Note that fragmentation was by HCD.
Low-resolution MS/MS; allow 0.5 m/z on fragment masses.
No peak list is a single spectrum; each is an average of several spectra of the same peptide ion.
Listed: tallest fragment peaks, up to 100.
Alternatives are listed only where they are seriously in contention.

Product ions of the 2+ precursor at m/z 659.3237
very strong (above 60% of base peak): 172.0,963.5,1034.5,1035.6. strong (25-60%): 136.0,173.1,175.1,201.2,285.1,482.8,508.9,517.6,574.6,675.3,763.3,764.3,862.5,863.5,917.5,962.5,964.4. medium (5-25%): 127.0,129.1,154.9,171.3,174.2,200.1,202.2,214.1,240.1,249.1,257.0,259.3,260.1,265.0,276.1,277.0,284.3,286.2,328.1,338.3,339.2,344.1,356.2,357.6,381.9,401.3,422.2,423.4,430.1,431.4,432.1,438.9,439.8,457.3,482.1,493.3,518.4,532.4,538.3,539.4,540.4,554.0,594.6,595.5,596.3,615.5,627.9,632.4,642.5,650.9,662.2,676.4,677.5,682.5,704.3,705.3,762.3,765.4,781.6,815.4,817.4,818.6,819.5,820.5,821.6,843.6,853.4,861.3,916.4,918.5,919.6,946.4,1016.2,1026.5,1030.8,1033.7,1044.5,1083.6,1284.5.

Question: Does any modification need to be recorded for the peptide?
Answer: Yes, this peptide carries methylthio (MMTS) blocking on C9.

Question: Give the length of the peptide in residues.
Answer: The peptide is 12 residues long.

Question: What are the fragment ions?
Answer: {"b2-NH3": 154.9, "b2": 172.0, "y1": 175.1, "y2": 276.1, "b3": 285.1, "a4": 328.1, "b4": 356.2, "y7++": 431.4, "b5": 457.3, "y4": 538.3, "y5": 675.3, "y5 13C": 676.4, "y6": 762.3, "y7": 861.3, "y8": 962.5}

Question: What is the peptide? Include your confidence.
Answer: GNIATVSHC[Methylthio]ITR (confidence 0.99)

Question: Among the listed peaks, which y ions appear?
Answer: y1, y2, y4, y5, y6, y7 and y8.

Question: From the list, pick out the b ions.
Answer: b2, b3, b4 and b5.

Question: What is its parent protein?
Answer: PTS system trehalose-specific EIIBC component (treB, P36672), residues 21 to 32.